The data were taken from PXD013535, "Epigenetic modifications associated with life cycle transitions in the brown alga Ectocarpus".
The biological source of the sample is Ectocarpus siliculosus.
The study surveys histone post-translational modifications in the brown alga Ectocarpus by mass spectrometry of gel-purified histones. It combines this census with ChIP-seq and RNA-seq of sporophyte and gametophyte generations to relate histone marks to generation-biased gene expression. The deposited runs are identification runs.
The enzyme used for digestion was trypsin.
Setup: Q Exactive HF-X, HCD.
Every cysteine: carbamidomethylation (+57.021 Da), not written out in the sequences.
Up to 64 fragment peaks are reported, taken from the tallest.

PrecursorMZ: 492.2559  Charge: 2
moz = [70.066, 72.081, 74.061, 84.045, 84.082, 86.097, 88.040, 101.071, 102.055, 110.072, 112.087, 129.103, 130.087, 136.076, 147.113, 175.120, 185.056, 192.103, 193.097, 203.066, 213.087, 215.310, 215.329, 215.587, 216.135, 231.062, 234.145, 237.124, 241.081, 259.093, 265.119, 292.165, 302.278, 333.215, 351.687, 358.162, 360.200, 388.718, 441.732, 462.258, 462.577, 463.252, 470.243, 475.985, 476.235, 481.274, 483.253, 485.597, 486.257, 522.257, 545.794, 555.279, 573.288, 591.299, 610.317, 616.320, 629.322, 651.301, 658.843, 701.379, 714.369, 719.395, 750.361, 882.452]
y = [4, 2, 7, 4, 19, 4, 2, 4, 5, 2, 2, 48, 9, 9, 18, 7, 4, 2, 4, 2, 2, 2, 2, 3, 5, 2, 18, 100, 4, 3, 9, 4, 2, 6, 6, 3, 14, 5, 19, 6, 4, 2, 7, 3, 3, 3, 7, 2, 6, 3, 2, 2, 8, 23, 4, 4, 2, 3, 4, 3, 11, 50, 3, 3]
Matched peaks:
72.08 imm V
74.06 a1
84.05 imm E-H2O
84.08 imm K-NH3
102.06 imm E
129.10 y1-H2O
130.09 y1-NH3
136.08 imm Y
147.11 y1
216.14 y2-H2O
234.15 y2
237.12 a2
241.08 int(EE-H2O)
259.09 int(EE)
265.12 b2
292.17 int(YK)
333.22 y3
351.69 y6-NH3^2
358.16 int(EEV)
360.20 y6^2
441.73 y7^2
462.26 y4
483.25 parent-H2O^2
486.26 int(KEEV)
522.26 b4
573.29 y5-H2O
591.30 y5
651.30 b5
701.38 y6-H2O
719.40 y6
750.36 b6
882.45 y7
Best hit: TYKEEVSK (99%)
Modified residues: none
Precursor error: +0.1 ppm
Cleavages seen: 7 of 7
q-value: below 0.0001
Organism: Ectocarpus siliculosus
Observed mass: 982.497 Da